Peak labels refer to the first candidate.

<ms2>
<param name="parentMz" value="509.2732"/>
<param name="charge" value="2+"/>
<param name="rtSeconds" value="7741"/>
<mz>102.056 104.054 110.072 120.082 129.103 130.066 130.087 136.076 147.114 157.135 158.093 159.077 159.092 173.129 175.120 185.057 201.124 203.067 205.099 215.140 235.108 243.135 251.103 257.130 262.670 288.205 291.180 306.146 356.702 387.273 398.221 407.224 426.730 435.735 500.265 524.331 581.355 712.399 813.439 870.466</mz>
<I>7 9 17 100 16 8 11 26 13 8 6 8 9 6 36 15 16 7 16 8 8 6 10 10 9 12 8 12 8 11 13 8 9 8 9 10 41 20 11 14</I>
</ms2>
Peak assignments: immonium M = 104.054, immonium H = 110.072, immonium F = 120.082, y1-NH3 = 158.093, GT internal = 159.077, y1 = 175.120, b2 = 205.099, y4++ = 262.670, y2 = 288.205, y5++ = 291.180, b3 = 306.146, y6++ = 356.702, y3 = 387.273, y7-H2O++ = 398.221, y7++ = 407.224, y8-H2O++ = 426.730, y8++ = 435.735, parent-H2O++ = 500.265, y4 = 524.331, y5 = 581.355, y6 = 712.399, y7 = 813.439, y8 = 870.466
Proposed peptide: FGTMGHVIR (0.99)
Modified residues: none | Calculated monoisotopic mass: 1016.5226 Da | Mass error: +9.1 ppm | Matched intensity: 68% | Cleavages seen: 8 of 8

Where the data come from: Sample species: Homo sapiens. Experimental condition: method: Q Exactive, LC-MS/MS. The data were collected using HCD fragmentation.